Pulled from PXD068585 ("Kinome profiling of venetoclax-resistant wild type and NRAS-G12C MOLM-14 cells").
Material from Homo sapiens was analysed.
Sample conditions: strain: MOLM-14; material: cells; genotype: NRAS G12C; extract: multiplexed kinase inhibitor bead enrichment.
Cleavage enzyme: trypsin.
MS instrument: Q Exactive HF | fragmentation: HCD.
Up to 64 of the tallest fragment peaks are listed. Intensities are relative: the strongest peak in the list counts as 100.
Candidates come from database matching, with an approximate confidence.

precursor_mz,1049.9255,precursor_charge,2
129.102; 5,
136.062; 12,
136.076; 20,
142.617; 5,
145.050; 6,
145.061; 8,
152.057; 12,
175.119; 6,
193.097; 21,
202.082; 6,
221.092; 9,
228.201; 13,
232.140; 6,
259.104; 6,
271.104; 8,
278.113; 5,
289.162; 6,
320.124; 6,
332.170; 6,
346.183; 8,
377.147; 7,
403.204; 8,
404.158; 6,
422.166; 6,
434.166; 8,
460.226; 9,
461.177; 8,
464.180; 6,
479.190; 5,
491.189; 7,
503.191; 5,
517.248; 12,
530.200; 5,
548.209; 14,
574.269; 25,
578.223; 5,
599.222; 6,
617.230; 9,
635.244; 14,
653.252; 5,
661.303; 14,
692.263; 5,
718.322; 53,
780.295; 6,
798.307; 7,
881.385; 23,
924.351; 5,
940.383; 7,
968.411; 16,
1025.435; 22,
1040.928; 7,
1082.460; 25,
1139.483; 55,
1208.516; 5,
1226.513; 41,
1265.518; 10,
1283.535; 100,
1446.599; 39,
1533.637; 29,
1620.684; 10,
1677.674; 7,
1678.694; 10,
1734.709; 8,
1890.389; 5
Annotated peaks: y1 +R (175.119), y2 +G (232.140), y3 +G (289.162), y4 +G (346.183), y5 +G (403.204), y6 +G (460.226), y7 +G (517.248), y8 +G (574.269), y9 +S (661.303), y10 +G (718.322), y11 +Y (881.385), y12 +S (968.411), y13 +G (1025.435), y14 +G (1082.460), y15 +G (1139.483), y16 +S (1226.513), y17 +G (1283.535), y18 +Y (1446.599), y19 +S (1533.637), y21 +GS (1677.674), y22 +G (1734.709), b2 +GY (221.092), b3 +G (278.113), b5 +SG (422.166), b6 +G (479.190), b8 +SS (653.252), y17-H2O (1265.518), b5-H2O (404.158), b6-H2O (461.177), b7-H2O (548.209), b8-H2O (635.244), b9-H2O (798.307), a2 (193.097), parent-H2O 2+ (1040.928), internal GS (145.061), internal GSG (202.082), internal GSGG (259.104), imm(Y) (136.076)
Call: GYGSGGSSYGSGGGSYGSGGGGGGGR [99%]
Mods: none; Formula: C83H119N29O36; Error: -0.4 ppm; Cleavages seen: 24 of 25; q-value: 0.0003; Protein: Keratin, type II cytoskeletal 1 (KRT1, P04264); Residues: 524-549; Taxon: Homo sapiens; Residues whose order the peaks leave open: G1-Y2